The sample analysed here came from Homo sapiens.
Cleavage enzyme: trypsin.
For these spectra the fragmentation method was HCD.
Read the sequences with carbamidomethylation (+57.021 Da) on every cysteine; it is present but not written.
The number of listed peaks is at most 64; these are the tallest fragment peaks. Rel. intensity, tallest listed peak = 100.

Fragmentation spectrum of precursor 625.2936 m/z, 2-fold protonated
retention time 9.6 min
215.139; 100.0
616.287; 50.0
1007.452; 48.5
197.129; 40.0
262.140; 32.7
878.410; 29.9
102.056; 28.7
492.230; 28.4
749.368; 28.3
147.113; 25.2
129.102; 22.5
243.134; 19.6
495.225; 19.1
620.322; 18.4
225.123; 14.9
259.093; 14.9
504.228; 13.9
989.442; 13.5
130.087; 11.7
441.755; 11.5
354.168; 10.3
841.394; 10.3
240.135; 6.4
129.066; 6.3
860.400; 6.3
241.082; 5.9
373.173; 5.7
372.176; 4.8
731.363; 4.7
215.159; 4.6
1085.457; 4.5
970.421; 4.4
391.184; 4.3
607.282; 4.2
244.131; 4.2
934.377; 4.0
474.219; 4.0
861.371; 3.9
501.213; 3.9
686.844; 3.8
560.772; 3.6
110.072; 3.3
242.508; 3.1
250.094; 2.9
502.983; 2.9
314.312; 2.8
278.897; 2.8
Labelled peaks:
215.139: a(2)
616.287: p-H2O^2
1007.452: y(8)
262.140: y(2)
878.410: y(7)
102.056: a(1)
492.230: y(4)
749.368: y(6)
147.113: y(1)
129.102: y(1)-H2O
243.134: b(2)
495.225: y(8)-H2O^2
620.322: y(5)
225.123: b(2)-H2O
259.093: internal EE
504.228: y(8)^2
989.442: y(8)-H2O
130.087: y(1)-NH3
354.168: b(3)-H2O
841.394: b(7)-H2O
860.400: y(7)-H2O
241.082: internal EE-H2O
373.173: y(3)-H2O
372.176: b(3)
731.363: y(6)-H2O
1085.457: b(9)-H2O
391.184: y(3)
244.131: y(2)-H2O
474.219: y(4)-H2O
560.772: y(9)^2
Ranking:
1) EIEEEKTEDK (prob. 0.99)
Modified residues: none | Elemental formula: C51H84N12O24 | Calculated mass: 1248.5721 Da | Mass error: +0.4 ppm | Matched intensity: 84% | Taxon: Homo sapiens | Neutral mass: 1248.573 Da | Order taken from the database: none